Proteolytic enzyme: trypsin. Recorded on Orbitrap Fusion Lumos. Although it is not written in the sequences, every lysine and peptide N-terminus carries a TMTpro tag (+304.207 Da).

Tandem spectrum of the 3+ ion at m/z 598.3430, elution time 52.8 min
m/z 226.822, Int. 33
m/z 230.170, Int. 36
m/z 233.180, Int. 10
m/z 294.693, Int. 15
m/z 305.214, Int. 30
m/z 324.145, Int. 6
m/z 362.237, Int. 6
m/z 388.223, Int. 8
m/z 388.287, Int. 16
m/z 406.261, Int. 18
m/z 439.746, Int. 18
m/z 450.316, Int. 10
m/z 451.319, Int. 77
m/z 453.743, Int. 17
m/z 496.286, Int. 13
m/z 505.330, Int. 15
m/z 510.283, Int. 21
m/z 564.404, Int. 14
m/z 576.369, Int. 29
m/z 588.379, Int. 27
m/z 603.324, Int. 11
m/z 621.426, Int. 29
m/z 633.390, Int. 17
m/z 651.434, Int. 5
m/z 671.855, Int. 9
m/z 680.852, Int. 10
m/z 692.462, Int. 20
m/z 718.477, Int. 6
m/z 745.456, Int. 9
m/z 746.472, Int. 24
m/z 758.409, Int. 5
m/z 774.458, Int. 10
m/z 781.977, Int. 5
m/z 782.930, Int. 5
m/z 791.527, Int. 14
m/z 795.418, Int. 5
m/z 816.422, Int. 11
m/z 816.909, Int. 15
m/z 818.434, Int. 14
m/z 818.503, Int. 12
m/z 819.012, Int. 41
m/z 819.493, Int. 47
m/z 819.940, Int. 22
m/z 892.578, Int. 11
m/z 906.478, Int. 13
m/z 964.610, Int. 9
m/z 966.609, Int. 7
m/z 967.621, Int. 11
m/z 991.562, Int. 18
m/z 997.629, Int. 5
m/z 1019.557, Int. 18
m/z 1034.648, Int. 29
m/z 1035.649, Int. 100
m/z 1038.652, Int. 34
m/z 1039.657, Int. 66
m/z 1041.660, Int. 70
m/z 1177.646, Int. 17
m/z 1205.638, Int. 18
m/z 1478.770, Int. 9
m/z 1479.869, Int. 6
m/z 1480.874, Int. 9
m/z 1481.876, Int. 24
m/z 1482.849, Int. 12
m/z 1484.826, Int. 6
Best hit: RAENMLWHK (high)
Formula: C68[13C]14H131N19[15N]4O19S; Intensity explained: 25%; Bond coverage: 5 of 8; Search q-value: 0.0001; Observed mass: 1792.007 Da
Peak assignments: 294.693 -> y2++, 305.214 -> intact tag, 388.223 -> b4++, 451.319 -> y1, 453.743 -> b5++, 510.283 -> b6++, 588.379 -> y2, 603.324 -> b7++, 671.855 -> b8++, 758.409 -> b4-NH3, 774.458 -> y3, 906.478 -> b5, 991.562 -> a6, 1019.557 -> b6, 1177.646 -> a7, 1205.638 -> b7